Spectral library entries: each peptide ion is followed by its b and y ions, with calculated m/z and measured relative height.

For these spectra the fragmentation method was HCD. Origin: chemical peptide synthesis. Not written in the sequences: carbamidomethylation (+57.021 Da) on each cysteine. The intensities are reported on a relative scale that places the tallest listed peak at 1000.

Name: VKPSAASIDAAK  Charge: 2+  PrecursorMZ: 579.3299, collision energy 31
147.113 Th / 33 "y1"
218.150 Th / 13 "y2"
228.171 Th / 171 "b2"
289.187 Th / 39 "y3"
325.223 Th / 3 "b3"
404.214 Th / 36 "y4"
465.748 Th / 617 "y10²⁺"
517.298 Th / 18 "y5"
529.796 Th / 112 "y11²⁺"
604.330 Th / 59 "y6"
675.367 Th / 66 "y7"
746.404 Th / 103 "y8"
833.436 Th / 154 "y9"
869.473 Th / 5 "b9"
930.489 Th / 1000 "y10"
940.510 Th / 4 "b10"
1011.547 Th / 4 "b11"

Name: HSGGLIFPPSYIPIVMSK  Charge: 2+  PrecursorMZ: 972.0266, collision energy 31
147.113 Th / 100 "y1"
225.098 Th / 378 "b2"
234.145 Th / 257 "y2"
339.141 Th / 99 "b4"
365.185 Th / 304 "y3"
452.225 Th / 445 "b5"
464.254 Th / 265 "y4"
565.309 Th / 604 "b6"
577.338 Th / 26 "y5"
578.793 Th / 36 "b11²⁺"
616.341 Th / 60 "y11²⁺"
635.335 Th / 44 "b12²⁺"
674.391 Th / 1000 "y6"
683.861 Th / 85 "b13²⁺"
712.378 Th / 868 "b7"
787.475 Th / 97 "y7"
809.430 Th / 44 "b8"
950.538 Th / 37 "y8"
1037.570 Th / 24 "y9"
1134.623 Th / 93 "y10"
1156.579 Th / 235 "b11"
1231.676 Th / 903 "y11"
1269.663 Th / 397 "b12"
1378.744 Th / 206 "y12"
1479.799 Th / 68 "b14"
1491.828 Th / 58 "y13"
1578.868 Th / 38 "b15"
1718.955 Th / 31 "y16"

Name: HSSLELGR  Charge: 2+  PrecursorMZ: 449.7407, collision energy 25
175.119 Th / 68 "y1"
225.098 Th / 447 "b2"
232.140 Th / 15 "y2"
312.130 Th / 23 "b3"
345.224 Th / 105 "y3"
425.214 Th / 28 "b4"
474.267 Th / 68 "y4"
554.257 Th / 71 "b5"
587.351 Th / 96 "y5"
667.341 Th / 38 "b6"
674.383 Th / 650 "y6"
724.362 Th / 18 "b7"
761.415 Th / 1000 "y7"

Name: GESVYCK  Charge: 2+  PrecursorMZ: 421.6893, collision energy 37
147.113 Th / 285 "y1"
187.071 Th / 327 "b2"
274.103 Th / 23 "b3"
307.143 Th / 1000 "y2"
470.207 Th / 531 "y3"
569.275 Th / 56 "y4"
656.307 Th / 107 "y5"

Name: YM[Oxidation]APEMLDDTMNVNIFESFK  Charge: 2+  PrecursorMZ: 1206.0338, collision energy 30
147.113 Th / 168 "y1"
294.181 Th / 203 "y2"
311.106 Th / 974 "b2"
381.213 Th / 498 "y3"
382.143 Th / 682 "b3"
510.256 Th / 333 "y4"
608.238 Th / 82 "b5"
657.324 Th / 1000 "y5"
770.408 Th / 233 "y6"
852.363 Th / 104 "b7"
884.451 Th / 594 "y7"
983.520 Th / 201 "y8"
1015.466 Th / 354 "y17²⁺"
1050.984 Th / 95 "y18²⁺"
1097.563 Th / 389 "y9"
1228.603 Th / 311 "y10"
1329.651 Th / 270 "y11"
1444.678 Th / 336 "y12"
1559.705 Th / 482 "y13"
1672.789 Th / 196 "y14"

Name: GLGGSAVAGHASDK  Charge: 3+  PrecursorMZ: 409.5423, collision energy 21
147.113 Th / 18 "y1"
171.113 Th / 153 "b2"
228.134 Th / 16 "b3"
262.140 Th / 7 "y2"
343.167 Th / 10 "y7²⁺"
349.172 Th / 15 "y3"
372.188 Th / 46 "b5"
392.701 Th / 25 "y8²⁺"
404.209 Th / 22 "b10²⁺"
420.209 Th / 17 "y4"
428.220 Th / 43 "y9²⁺"
443.225 Th / 16 "b6"
471.736 Th / 61 "y10²⁺"
500.246 Th / 68 "y11²⁺"
528.757 Th / 1000 "y12²⁺"
557.268 Th / 22 "y5"
614.289 Th / 70 "y6"
685.326 Th / 150 "y7"
784.395 Th / 60 "y8"
855.432 Th / 11 "y9"

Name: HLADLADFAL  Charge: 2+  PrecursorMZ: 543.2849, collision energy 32
132.102 Th / 221 "y1"
203.139 Th / 183 "y2"
251.150 Th / 104 "b2"
311.171 Th / 62 "b6²⁺"
322.187 Th / 29 "b3"
350.207 Th / 14 "y3"
368.685 Th / 33 "b7²⁺"
437.214 Th / 86 "b4"
550.298 Th / 176 "b5"
621.336 Th / 142 "b6"
736.362 Th / 1000 "b7"
883.431 Th / 269 "b8"
954.468 Th / 78 "b9"

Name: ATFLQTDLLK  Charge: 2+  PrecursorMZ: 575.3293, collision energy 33
147.113 Th / 202 "y1"
173.092 Th / 247 "b2"
260.197 Th / 124 "y2"
320.160 Th / 108 "b3"
373.281 Th / 130 "y3"
415.753 Th / 45 "y7²⁺"
488.308 Th / 134 "y4"
489.287 Th / 56 "y8²⁺"
589.356 Th / 472 "y5"
717.414 Th / 1000 "y6"
830.498 Th / 924 "y7"
890.462 Th / 24 "b8"
977.567 Th / 643 "y8"
1078.614 Th / 51 "y9"

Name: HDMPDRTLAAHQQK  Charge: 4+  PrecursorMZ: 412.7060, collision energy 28
147.113 Th / 181 "y1"
253.093 Th / 483 "b2"
270.648 Th / 360 "y4²⁺"
275.171 Th / 48 "y2"
285.126 Th / 17 "b7³⁺"
306.167 Th / 95 "y5²⁺"
341.685 Th / 64 "y6²⁺"
351.537 Th / 278 "y9³⁺"
376.661 Th / 90 "b6²⁺"
384.134 Th / 194 "b3"
398.227 Th / 41 "y7²⁺"
403.230 Th / 140 "y3"
415.865 Th / 216 "b11³⁺"
422.230 Th / 363 "y11³⁺"
427.185 Th / 228 "b7²⁺"
448.751 Th / 22 "y8²⁺"
458.551 Th / 386 "b12³⁺"
465.910 Th / 225 "y12³⁺"
483.727 Th / 433 "b8²⁺"
501.237 Th / 290 "b13³⁺"
504.253 Th / 205 "y13³⁺"
519.245 Th / 801 "b9²⁺"
526.802 Th / 43 "y9²⁺"
540.289 Th / 252 "y4"
554.764 Th / 1000 "b10²⁺"
584.315 Th / 34 "y10²⁺"
596.213 Th / 116 "b5"
611.326 Th / 97 "y5"
623.293 Th / 239 "b11²⁺"
632.841 Th / 996 "y11²⁺"
682.363 Th / 69 "y6"
687.323 Th / 66 "b12²⁺"
1037.483 Th / 42 "b9"
1108.520 Th / 99 "b10"
1245.579 Th / 21 "b11"

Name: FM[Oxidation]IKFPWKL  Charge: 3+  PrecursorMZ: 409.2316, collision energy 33
132.102 Th / 173 "y1"
260.197 Th / 981 "y2"
268.649 Th / 24 "b4²⁺"
272.168 Th / 491 "y4²⁺"
295.111 Th / 1000 "b2"
342.183 Th / 34 "b5²⁺"
345.702 Th / 36 "y5²⁺"
408.195 Th / 252 "b3"
409.750 Th / 73 "y6²⁺"
446.276 Th / 375 "y3"
466.292 Th / 48 "y7²⁺"
536.290 Th / 290 "b4"
539.810 Th / 34 "y8²⁺"
543.329 Th / 766 "y4"
683.359 Th / 90 "b5"
690.397 Th / 355 "y5"
818.492 Th / 200 "y6"
931.576 Th / 18 "y7"

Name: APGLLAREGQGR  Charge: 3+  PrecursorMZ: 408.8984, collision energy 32
169.097 Th / 22 "b2"
175.119 Th / 17 "y1"
226.119 Th / 10 "b3"
232.140 Th / 5 "y2"
339.203 Th / 3 "b4"
351.686 Th / 7 "y6²⁺"
360.199 Th / 5 "y3"
387.204 Th / 55 "y7²⁺"
417.220 Th / 29 "y4"
443.746 Th / 140 "y8²⁺"
452.287 Th / 1 "b5"
500.288 Th / 137 "y9²⁺"
528.799 Th / 1000 "y10²⁺"
546.263 Th / 29 "y5"
577.325 Th / 163 "y11²⁺"
702.364 Th / 1 "y6"
773.401 Th / 2 "y7"
886.485 Th / 1 "y8"

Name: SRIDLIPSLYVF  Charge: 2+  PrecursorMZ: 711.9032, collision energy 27
166.086 Th / 175 "y1"
244.140 Th / 3 "b2"
265.155 Th / 402 "y2"
349.713 Th / 9 "b6²⁺"
357.224 Th / 4 "b3"
398.240 Th / 23 "b7²⁺"
428.218 Th / 37 "y3"
441.756 Th / 66 "b8²⁺"
472.251 Th / 52 "b4"
498.298 Th / 191 "b9²⁺"
541.302 Th / 8 "y4"
579.830 Th / 165 "b10²⁺"
585.336 Th / 144 "b5"
629.364 Th / 34 "b11²⁺"
698.420 Th / 1000 "b6"
725.387 Th / 247 "y6"
795.472 Th / 10 "b7"
838.471 Th / 12 "y7"
882.504 Th / 179 "b8"
995.588 Th / 850 "b9"
1158.652 Th / 928 "b10"
1257.720 Th / 63 "b11"